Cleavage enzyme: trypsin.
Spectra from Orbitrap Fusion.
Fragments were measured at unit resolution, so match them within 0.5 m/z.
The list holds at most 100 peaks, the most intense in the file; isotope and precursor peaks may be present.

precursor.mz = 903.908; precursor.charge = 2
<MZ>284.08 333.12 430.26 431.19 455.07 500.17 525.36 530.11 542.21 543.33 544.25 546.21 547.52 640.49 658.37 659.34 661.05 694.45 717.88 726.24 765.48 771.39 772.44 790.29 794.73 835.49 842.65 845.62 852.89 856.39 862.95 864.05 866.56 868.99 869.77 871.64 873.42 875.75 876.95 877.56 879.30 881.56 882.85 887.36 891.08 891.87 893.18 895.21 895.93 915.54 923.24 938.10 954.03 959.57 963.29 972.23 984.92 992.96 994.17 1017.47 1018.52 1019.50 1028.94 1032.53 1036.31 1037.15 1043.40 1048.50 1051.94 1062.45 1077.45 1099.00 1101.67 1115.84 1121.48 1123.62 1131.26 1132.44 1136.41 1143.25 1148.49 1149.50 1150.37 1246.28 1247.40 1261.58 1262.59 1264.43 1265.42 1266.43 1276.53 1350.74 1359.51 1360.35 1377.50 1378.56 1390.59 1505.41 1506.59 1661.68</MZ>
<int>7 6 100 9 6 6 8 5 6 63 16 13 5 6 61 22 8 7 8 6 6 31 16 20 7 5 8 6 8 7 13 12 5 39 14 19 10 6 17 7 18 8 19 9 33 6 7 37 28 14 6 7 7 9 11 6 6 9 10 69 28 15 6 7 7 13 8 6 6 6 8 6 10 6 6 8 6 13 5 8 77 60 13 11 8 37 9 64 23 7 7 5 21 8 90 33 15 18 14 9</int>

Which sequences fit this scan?
WDDELMDMLDLPWK (very strong)

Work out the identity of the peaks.
  284.08 b2-H2O
  333.12 y2
  430.26 y3
  431.19 y3 isotope
  525.36 y4-H2O
  543.33 y4
  544.25 y4 isotope
  546.21 b4
  658.37 y5
  771.39 y6
  772.44 y6 isotope
  790.29 b6
  887.36 b7-H2O
  895.21 prec-H2O(2+)
  1017.47 y8
  1018.52 y8 isotope
  1036.31 b8
  1121.48 a9
  1148.49 y9
  1261.58 y10
  1262.59 y10 isotope
  1264.43 b10
  1265.42 b10 isotope
  1359.51 b11-H2O
  1360.35 b11-H2O isotope
  1377.50 b11
  1378.56 b11 isotope
  1390.59 y11

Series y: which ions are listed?
y2, y3, y4, y5, y6, y8, y9, y10 and y11.

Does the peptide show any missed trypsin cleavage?
None present.